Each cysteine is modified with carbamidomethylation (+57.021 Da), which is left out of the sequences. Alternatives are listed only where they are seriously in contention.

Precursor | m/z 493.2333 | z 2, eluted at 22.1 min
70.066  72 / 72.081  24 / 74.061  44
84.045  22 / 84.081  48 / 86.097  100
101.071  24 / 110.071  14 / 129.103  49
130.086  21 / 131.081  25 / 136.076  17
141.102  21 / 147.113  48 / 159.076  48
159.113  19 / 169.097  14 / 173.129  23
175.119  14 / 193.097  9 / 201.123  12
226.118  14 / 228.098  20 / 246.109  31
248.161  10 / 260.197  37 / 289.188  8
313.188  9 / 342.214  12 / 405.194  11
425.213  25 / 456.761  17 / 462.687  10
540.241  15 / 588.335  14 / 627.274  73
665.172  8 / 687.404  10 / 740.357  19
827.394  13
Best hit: TGSLSDYSR
Assignment confidence: confident, 99%
Formula: C40H64N12O17; Error: +0.8 ppm; Bond coverage: 6 of 8; Source protein: Krueppel-like factor 13 (KLF13, Q9Y2Y9); Residues: 266-274; Species: Homo sapiens; Observed mass: 984.452 Da
Annotation: y1 (175.12), y3 (425.21), y4 (540.24), y5 (627.27), y6 (740.36), y7 (827.39), b2 (159.08), b3 (246.11), y7-18^2 (405.19), b3-18 (228.10), a1 (74.06), a2 (131.08), internal SL-28 (173.13), internal SL (201.12), L/I immonium (86.10), Y immonium (136.08)

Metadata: Taxon: Homo sapiens. The proteins had been digested by trypsin. Fragmented using HCD.